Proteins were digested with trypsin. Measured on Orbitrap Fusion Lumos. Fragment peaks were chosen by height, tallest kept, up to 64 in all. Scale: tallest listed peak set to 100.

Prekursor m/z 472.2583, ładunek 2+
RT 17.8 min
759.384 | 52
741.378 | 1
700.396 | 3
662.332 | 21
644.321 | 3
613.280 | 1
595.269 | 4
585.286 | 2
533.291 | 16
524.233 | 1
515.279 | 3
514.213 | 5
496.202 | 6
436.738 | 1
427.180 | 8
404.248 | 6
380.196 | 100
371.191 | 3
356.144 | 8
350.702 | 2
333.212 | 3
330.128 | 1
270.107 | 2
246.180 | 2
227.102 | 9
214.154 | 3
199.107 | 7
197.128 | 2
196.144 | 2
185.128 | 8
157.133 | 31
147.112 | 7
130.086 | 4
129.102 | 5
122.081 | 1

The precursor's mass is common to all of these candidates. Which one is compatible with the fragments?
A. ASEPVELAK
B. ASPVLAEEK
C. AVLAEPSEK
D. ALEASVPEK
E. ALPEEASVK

ALPEEASVK, labeled E. The b and y ions that match come to 3 for A, 2 for B, 2 for C, 5 for D and 10 for E.

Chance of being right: 99%
Interpreted peaks: 380.196 y7²⁺, 759.384 y7, 157.133 a2, 662.332 y6, 533.291 y5, 227.102 internal PE, 356.144 internal PEE, 427.180 internal PEEA, 185.128 b2, 147.112 y1, 199.107 internal PE-CO, 404.248 y4, 129.102 y1-H2O, 514.213 internal PEEAS, 130.086 y1-NH3, 515.279 y5-H2O, 333.212 y3, 644.321 y6-H2O, 371.191 y7-H2O²⁺, 246.180 y2, 330.128 internal EEA, 436.738 y8²⁺, 741.378 y7-H2O, 613.280 internal PEEASV